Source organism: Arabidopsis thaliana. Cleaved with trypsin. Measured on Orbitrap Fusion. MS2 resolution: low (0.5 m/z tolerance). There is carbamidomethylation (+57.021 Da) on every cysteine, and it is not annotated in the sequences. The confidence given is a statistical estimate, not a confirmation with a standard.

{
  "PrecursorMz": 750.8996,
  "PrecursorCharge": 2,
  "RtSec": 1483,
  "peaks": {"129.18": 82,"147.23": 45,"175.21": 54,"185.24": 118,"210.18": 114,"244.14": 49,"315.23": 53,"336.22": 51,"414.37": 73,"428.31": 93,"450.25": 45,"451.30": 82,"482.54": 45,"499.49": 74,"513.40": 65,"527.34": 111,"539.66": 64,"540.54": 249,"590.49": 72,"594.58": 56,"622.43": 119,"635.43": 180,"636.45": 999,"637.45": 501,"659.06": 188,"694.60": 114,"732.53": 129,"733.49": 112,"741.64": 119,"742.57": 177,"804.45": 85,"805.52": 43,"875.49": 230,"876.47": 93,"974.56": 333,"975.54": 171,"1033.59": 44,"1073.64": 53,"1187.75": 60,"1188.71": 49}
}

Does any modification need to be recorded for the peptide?
The answer is no.

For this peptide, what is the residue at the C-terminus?
Lysine, symbol K.

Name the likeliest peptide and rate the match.
IAENVVAVDGEKEK
Estimated probability: 99%

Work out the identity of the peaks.
147.23 y1 | 590.49 y5 | 804.45 y7 | 875.49 y8 | 974.56 y9 | 1073.64 y10 | 1187.75 y11 | 594.58 y11(2+) | 659.06 y12(2+) | 694.60 y13(2+) | 185.24 b2 | 428.31 b4 | 527.34 b5 | 129.18 y1-H2O | 499.49 a5 | 805.52 y7+i | 876.47 y8+i | 975.54 y9+i | 1188.71 y11+i

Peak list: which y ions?
y1, y5, y7, y8, y9, y10, y11, y12 and y13.

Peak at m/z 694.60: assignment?
m/z: 694.60 | Ion: y13(2+) | Description: the last 13 residues (AENVVAVDGEKEK), charge 2+